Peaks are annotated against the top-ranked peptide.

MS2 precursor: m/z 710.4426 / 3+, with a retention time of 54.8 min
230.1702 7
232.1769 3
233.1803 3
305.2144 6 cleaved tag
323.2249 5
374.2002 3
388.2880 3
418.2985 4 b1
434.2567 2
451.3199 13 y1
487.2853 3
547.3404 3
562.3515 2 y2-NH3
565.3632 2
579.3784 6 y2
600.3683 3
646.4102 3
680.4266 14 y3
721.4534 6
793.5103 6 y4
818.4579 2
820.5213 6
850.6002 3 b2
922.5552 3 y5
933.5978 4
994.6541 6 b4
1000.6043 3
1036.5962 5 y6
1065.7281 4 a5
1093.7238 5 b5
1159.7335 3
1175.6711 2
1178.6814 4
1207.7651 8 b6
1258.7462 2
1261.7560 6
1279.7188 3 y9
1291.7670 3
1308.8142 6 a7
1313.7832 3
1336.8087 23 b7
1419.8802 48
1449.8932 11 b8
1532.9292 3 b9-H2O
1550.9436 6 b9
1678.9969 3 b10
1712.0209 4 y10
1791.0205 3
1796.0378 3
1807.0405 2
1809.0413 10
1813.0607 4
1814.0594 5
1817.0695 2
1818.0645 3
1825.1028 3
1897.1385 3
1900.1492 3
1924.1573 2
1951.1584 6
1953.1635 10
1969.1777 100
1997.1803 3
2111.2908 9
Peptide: (+304.21)-LK(+304.21)GSVNELTQK(+304.21)
Est. probability: 0.99
Formula: C76[13C]21H168N18[15N]6O27
Theoretical neutral mass: 2128.3037 Da
Intensity explained: 32%
Bonds covered: 9 of 10
From protein: Early endosome antigen 1 (Eea1, A0A8I6AIN6)
Protein positions: 440-450
Observed mass: 2128.306 Da
Residues the ladder does not order: G3-S4

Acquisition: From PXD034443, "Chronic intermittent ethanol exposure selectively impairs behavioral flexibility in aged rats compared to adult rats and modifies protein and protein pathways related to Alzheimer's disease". Sample source (organism): Rattus norvegicus. Experimental condition: material: hippocampus; time: aged (70 weeks old at start); tmt mix: ethanol gavage and water gavage rats; fraction: 5. Peptides were produced with trypsin as the protease. Instrument | Q Exactive HF.